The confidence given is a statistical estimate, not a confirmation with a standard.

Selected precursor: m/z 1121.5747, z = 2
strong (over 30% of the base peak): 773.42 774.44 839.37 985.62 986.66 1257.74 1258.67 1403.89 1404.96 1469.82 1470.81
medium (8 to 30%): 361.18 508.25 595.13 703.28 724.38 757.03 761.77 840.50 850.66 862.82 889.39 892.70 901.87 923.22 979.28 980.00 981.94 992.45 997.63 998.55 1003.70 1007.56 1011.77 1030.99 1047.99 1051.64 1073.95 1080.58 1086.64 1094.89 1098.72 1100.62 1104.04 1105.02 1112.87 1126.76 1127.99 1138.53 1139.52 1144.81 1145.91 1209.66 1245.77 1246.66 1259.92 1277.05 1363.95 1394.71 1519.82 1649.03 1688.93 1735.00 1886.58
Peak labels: 773.42 [y7], 839.37 [b5], 1403.89 [y13], 1404.96 [y13 13C], 1470.81 [b11 13C], 1469.82 [b11], 985.62 [y9], 1257.74 [b9], 774.44 [y7 13C], 986.66 [y9 13C], 840.50 [b5 13C], 1112.87 [p-H2O++], 1735.00 [y16], 361.18 [b1], 1144.81 [b8], 724.38 [b4], 1245.77 [y11], 1098.72 [y10], 997.63 [b7], 1126.76 [b8-H2O], 508.25 [b2]
Peptide: [+229.1629]-MFSEDGTFLPDAFGPLLR (confident)
Theoretical neutral mass: 2241.1343 Da | Share of listed intensity explained: 57% | Bonds covered: 8 of 17 | From protein: Signal peptidase complex subunit 2 (PAPYR_6265, A0ABQ8UFU5) | Organism: Paratrimastix pyriformis | Neutral mass: 2241.135 Da

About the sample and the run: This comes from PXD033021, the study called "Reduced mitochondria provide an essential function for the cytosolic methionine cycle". Sample species: Paratrimastix pyriformis. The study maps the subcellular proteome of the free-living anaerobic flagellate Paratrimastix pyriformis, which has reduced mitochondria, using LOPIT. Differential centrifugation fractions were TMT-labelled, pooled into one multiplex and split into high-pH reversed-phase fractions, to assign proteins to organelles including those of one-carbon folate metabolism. Experimental condition: material: cells; tmt channels: differential centrifugation subcellular fractions (LOPIT). Digestion enzyme: trypsin. Spectra were acquired by CID fragmentation; the instrument was Orbitrap Fusion. MS2 resolution: low (0.5 m/z tolerance).